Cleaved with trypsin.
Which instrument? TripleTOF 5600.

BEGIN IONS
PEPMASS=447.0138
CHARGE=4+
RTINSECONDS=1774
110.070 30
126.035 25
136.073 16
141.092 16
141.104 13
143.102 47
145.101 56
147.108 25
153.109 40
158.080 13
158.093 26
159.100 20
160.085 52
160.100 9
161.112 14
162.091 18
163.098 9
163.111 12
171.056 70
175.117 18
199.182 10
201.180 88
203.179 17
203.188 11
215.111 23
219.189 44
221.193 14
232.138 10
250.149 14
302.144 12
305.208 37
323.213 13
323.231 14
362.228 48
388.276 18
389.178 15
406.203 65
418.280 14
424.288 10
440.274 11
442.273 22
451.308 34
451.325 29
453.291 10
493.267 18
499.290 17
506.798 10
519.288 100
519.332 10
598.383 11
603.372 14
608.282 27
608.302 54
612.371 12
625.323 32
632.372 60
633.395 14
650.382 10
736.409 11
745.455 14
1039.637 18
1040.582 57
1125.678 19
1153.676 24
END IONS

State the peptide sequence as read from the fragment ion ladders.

At charge 4+, a precursor m/z of 447.0138 gives a neutral mass of 1784.026 Da.

We read the y series from the C-terminus, starting from water plus a proton (19.018):
y1 175.117: +156.099 = R
y2 232.138: +57.021 = G
y4 406.203: +174.065 = possibly S + S
y5 519.288: +113.085 = L/I
y6 632.372: +113.084 = L/I
y7 745.455: +113.083 = L/I
Interval from the last y ion to the full peptide (MH+): 1039.58 = residues not identified by this step

From the N-terminus, the b series, with one proton (1.007) as its origin:
b1 362.228: +361.221 = G with the terminal +304.21
b2 493.267: +131.039 = M
b3 608.302: +115.035 = D
b5 1153.676: +545.374 = possibly K(+304.21) + L/I (order not shown)

Given the precursor mass, the b ion at 608.302 and the y ion at 745.455 break bonds that are 432.28 apart: K(+304.21)

From these steps alone: [iTRAQ8plex]-GMDK[iTRAQ8plex]LLL[174.065 Da]GR. Each L may be isoleucine.

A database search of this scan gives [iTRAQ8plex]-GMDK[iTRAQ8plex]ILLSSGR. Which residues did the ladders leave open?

The gap of 174.065 is SS, calculated 174.064.
The peptide's calculated mass is 1784.044 Da.

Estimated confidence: highly likely
Peak annotations:
- y5, 519.29
- y4, 406.20
- y6, 632.37
- b4, 1040.58
- b3, 608.30
- b1, 362.23
- whole tag, 305.21
- y1-NH3, 158.09
- b5, 1153.68
- y2-NH3, 215.11
- a5, 1125.68
- y1, 175.12
- b2, 493.27
- y4-NH3, 389.18
- y7, 745.46
- y3-NH3, 302.14
- y2, 232.14